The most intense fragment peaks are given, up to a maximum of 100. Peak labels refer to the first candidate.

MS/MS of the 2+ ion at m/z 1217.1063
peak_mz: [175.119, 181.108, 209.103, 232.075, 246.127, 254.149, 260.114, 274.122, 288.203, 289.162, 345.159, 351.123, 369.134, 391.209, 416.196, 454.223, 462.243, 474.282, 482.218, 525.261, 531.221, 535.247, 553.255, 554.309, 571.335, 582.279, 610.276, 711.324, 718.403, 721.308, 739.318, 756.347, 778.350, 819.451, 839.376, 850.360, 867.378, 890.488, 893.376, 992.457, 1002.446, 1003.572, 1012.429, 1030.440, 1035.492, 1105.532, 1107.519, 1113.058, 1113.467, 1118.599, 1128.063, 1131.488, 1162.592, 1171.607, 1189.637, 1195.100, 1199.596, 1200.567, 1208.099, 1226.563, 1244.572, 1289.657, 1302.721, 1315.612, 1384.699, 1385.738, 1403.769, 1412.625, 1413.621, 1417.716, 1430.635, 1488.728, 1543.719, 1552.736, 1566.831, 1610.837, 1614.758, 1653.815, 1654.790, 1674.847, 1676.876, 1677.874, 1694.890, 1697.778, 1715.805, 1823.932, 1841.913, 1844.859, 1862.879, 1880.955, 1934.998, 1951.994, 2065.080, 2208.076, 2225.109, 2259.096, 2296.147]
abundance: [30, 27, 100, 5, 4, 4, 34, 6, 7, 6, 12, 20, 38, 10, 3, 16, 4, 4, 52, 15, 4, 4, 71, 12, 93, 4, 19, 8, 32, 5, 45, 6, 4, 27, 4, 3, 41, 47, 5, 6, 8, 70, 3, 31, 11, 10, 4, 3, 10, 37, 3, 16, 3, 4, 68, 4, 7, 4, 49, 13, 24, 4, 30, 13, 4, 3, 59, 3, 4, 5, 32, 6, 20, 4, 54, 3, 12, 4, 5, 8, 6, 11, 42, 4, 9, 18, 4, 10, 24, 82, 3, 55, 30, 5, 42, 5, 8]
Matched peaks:
ion	m/z
y1	175.119
y2	288.203
y3	474.282
y4	571.335
y5	718.403
y6	819.451
y7	890.488
y8	1003.572
y9	1118.599
y10	1189.637
y11	1302.721
y12	1403.769
y13	1566.831
y14	1694.890
y15	1823.932
y16	1880.955
y17	1951.994
y18	2065.080
y19	2225.109
y19++	1113.058
y20	2296.147
b2	209.103
b3	369.134
b4	482.218
b5	553.255
b6	610.276
b7	739.318
b8	867.378
b9	1030.440
b10	1131.488
b11	1244.572
b12	1315.612
b13	1430.635
b14	1543.719
b15	1614.758
b16	1715.805
b17	1862.879
b20	2259.096
y4-NH3	554.309
y14-H2O	1676.876
y14-NH3	1677.874
y19-NH3	2208.076
b3-H2O	351.123
b5-H2O	535.247
b7-H2O	721.308
b9-H2O	1012.429
b11-H2O	1226.563
b13-H2O	1412.625
b13-NH3	1413.621
b17-H2O	1844.859
a2	181.108
a4	454.223
a5	525.261
a6	582.279
a7	711.324
a9	1002.446
parent-H2O++	1208.099
internal AC[Carbamidomethyl]	232.075
internal C[Carbamidomethyl]L-CO	246.127
internal C[Carbamidomethyl]L	274.122
internal AC[Carbamidomethyl]L	345.159
internal AC[Carbamidomethyl]LA	416.196
Leading candidate: HAC[Carbamidomethyl]LAGEQYTIADIATFPWLR (near certain)
Chemical formula: C111H165N29O31S | Monoisotopic mass: 2432.1947 Da | Backbone bonds with an ion: 20 of 20 | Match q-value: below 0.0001 | From protein: Glutathione S-transferase (H16_A1090, Q0KCP0) | Protein's organism: Cupriavidus necator | Precursor neutral mass: 2432.198 Da | Residues whose order the peaks leave open: none

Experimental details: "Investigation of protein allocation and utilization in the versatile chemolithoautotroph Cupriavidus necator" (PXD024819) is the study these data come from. Organism: Cupriavidus necator H16. Sample details: strain: H16 (DSM 428); genome: GCA_000009285.2; material: whole cells; setting: chemostat steady state; medium: minimal medium, ammonium limitation (fructose carbon source); dilution rate: 0.20 per hour. Enzyme: trypsin. Fragment spectra were generated by HCD and measured on Q Exactive HF.